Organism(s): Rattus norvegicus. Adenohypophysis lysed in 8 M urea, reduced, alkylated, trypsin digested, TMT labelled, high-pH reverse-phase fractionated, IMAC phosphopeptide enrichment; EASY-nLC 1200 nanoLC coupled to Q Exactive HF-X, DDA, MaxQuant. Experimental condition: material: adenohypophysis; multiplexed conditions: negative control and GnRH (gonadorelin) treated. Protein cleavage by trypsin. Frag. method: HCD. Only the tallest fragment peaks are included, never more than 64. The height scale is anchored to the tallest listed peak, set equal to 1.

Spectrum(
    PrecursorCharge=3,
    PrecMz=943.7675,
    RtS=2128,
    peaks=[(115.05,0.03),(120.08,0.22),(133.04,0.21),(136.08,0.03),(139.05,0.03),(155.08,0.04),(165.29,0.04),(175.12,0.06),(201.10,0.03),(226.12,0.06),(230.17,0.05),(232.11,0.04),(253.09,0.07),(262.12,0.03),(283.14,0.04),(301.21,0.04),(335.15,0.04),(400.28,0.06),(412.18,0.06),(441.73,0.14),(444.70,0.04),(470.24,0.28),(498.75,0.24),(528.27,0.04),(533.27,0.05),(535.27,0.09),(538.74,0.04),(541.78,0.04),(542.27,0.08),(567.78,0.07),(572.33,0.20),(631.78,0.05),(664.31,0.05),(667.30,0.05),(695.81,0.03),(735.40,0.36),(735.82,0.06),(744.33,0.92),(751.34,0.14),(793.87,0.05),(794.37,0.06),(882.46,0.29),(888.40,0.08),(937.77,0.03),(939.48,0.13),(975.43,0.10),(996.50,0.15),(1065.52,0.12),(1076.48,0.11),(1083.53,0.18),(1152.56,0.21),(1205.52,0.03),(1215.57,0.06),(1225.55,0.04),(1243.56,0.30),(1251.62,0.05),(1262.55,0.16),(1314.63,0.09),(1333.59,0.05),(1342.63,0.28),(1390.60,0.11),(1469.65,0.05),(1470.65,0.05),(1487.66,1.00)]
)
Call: (+229.16)-AVGDYFGGSC(+57.02)VPGAGETSHSESLC(+57.02)R [very high]
Formula: C115[13C]4H182N33[15N]O42S2
Matched intensity: 82%
Bonds covered: 22 of 24
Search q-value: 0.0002
Order taken from the database: G3-D4, S22-L23
Peak labels:
* 1487.66 = y14
* 744.33 = y14^2
* 735.40 = b5
* 1243.56 = b10
* 882.46 = b6
* 1342.63 = b11
* 120.08 = F immonium
* 133.04 = C(cam) immonium
* 572.33 = b4
* 1083.53 = b9
* 1262.55 = y11
* 996.50 = b8
* 751.34 = y6
* 939.48 = b7
* 1065.52 = b9-H2O
* 1390.60 = y13
* 1076.48 = y9
* 975.43 = y8
* 535.27 = y4
* 1314.63 = a11
* 888.40 = y7
* 226.12 = internal PGA
* 735.82 = y14-NH3^2
* 1215.57 = a10
* 794.37 = y15^2 13C
* 400.28 = b2
* 412.18 = internal PGAGE
* 175.12 = y1
* 1470.65 = y14-H2O 13C
* 631.78 = y11^2
* 1469.65 = y14-H2O
* 664.31 = y5
* 793.87 = y15^2
* 1333.59 = y12
* 667.30 = y12^2
* 230.17 = cleaved tag
* 1225.55 = b10-H2O
* 155.08 = internal PG
* 335.15 = y2
* 301.21 = b1
* 538.74 = y9^2
* 444.70 = y7^2
* 283.14 = internal PGAG
* 695.81 = y13^2
* 937.77 = precursor-H2O^3
* 1205.52 = y10
* 262.12 = internal FGG
* 136.08 = Y immonium
* 115.05 = internal GG